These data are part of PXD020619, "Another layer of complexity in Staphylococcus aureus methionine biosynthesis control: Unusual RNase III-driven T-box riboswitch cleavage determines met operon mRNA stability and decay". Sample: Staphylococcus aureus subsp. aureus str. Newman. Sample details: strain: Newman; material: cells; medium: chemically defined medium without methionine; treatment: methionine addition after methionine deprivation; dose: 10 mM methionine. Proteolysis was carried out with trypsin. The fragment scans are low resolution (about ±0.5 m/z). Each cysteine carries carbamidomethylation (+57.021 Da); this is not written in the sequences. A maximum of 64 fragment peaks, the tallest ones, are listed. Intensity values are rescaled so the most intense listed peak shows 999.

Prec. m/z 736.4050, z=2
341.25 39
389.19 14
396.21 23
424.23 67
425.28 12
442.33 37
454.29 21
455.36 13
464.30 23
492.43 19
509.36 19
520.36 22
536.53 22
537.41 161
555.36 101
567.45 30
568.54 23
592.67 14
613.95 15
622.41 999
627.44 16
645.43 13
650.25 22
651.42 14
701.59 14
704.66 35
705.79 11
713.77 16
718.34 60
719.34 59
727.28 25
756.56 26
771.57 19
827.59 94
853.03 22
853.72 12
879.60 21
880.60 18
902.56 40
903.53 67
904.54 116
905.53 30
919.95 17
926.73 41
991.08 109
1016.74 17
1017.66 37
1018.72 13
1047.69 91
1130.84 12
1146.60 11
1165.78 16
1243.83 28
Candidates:
1. EVPVGYANNFLLK[+8.0142]	more likely than not, 70%
Ion assignments:
  622.41 y11^2
  827.59 y7
  1047.69 y9
  926.73 b9-H2O
  1243.83 y11
  756.56 y6
  464.30 b5-H2O
  454.29 a5